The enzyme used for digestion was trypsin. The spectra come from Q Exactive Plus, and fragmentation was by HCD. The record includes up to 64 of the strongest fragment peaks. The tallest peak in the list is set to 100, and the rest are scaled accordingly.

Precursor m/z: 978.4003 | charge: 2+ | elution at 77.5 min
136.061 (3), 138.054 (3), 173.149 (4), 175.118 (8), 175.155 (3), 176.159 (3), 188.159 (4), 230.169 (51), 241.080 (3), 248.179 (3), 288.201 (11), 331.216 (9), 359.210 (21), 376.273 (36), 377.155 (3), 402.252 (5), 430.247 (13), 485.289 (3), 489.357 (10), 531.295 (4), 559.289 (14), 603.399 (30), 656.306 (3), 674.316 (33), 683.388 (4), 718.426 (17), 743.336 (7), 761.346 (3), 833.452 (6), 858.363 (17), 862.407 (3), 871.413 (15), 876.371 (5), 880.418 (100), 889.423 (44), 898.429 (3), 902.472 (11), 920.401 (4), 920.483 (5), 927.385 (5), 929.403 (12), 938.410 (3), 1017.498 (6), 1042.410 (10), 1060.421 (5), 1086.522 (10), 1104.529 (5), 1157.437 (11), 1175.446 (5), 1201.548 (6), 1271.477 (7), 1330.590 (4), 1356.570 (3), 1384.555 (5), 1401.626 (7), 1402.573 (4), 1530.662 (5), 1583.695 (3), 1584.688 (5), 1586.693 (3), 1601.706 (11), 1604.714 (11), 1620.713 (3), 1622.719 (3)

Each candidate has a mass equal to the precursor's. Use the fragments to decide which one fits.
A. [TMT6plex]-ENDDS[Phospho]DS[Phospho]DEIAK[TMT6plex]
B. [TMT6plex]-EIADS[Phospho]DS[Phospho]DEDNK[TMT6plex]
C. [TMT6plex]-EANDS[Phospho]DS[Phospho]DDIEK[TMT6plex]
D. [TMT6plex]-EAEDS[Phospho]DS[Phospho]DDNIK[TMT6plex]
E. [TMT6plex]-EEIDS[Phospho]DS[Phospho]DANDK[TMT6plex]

[TMT6plex]-EAEDS[Phospho]DS[Phospho]DDNIK[TMT6plex], listed as D.

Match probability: 99%
Fragment assignments: 376.273 [y1 +K[TMT6plex]], 489.357 [y2 +I], 603.399 [y3 +N], 718.426 [y4 +D], 833.452 [y5 +D], 359.210 [b1 +[TMT6plex]-E], 430.247 [b2 +A], 559.289 [b3 +E], 674.316 [b4 +D], 902.472 [y6-H3PO4], 1017.498 [y7-H3PO4], 656.306 [b4-H2O], 743.336 [b5-H3PO4], 858.363 [b6-H3PO4], 331.216 [a1], 402.252 [a2], 531.295 [a3], 929.403 [parent-H3PO4++], 230.169 [cleaved tag]